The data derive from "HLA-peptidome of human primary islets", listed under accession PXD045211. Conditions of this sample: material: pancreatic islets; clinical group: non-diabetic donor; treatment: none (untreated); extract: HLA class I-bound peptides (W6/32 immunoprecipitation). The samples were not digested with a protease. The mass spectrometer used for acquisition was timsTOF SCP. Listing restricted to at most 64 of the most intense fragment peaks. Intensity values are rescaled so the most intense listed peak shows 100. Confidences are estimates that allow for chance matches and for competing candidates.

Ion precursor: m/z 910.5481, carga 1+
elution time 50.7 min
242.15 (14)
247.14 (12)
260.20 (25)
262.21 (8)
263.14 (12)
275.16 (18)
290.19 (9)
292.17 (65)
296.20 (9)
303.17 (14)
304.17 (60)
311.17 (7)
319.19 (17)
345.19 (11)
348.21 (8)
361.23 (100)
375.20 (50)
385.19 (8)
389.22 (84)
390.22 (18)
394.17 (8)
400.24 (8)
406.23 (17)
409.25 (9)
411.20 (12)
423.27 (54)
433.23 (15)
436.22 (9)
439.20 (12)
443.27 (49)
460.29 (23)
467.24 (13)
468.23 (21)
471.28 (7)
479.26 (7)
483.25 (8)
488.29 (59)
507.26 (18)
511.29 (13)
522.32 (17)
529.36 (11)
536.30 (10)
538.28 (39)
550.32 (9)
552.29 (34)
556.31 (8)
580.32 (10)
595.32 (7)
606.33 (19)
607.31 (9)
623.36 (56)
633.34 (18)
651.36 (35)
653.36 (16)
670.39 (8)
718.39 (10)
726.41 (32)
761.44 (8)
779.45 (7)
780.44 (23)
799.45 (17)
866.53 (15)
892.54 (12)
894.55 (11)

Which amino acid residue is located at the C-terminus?
L/I, leucine or isoleucine.

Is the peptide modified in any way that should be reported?
Nope.

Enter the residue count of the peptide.
8 residues in total.

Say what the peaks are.
- y2 +KL, 260.20
- y3 +Y, 423.27
- y4 +V, 522.32
- y6 +GF, 726.41
- b3 +ALG, 242.15
- b4 +F, 389.22
- b5 +V, 488.29
- b6 +Y, 651.36
- b7 +K, 779.45
- b6-H2O, 633.34
- b7-H2O, 761.44
- a4, 361.23
- a5, 460.29
- a6, 623.36
- p-H2O, 892.54
- int. GFV, 304.17
- int. GFVY, 467.24
- b4 13C, 390.22

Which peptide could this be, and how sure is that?
ALGFVYKL (prob. 95%)

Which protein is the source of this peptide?
Interferon-induced protein with tetratricopeptide repeats 5 (IFIT5, Q13325), residues 440 to 447.

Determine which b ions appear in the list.
b3, b4, b5, b6 and b7.

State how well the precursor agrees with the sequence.
Theoretical m/z = 910.5397, thus error = +9.3 ppm.

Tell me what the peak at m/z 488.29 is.
That peak, m/z 488.29, is b5: the first 5 residues (ALGFV), charge 1+.